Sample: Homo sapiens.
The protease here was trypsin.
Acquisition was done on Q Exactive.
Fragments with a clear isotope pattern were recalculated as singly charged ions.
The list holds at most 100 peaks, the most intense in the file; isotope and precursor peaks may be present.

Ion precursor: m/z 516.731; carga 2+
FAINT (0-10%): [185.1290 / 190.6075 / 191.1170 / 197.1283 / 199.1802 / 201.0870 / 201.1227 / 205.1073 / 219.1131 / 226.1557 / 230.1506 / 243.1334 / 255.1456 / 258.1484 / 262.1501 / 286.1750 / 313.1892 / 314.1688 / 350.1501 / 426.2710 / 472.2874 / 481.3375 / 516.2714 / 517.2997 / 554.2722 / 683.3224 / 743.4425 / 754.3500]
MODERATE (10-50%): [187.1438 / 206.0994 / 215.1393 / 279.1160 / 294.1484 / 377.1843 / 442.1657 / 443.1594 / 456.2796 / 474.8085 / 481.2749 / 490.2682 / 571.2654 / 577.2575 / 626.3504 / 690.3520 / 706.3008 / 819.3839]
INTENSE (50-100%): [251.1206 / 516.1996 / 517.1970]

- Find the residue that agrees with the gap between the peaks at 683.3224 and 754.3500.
  Spacing 71.0276 -> alanine (A), residue mass 71.0371.

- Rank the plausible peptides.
  MFAEIM[Oxidation]M[Oxidation]K
Chance of being right: 99%

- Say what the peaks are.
  251.1206  a2
690.3520  y6-CH4SO
377.1843  y3-CH4SO
294.1484  y2
279.1160  b2
490.2682  y4-CH4SO
754.3500  y6
554.2722  y4
683.3224  y5
350.1501  b3
230.1506  y2-CH4SO

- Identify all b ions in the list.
  b2 and b3.

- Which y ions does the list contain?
  y2, y4, y5 and y6.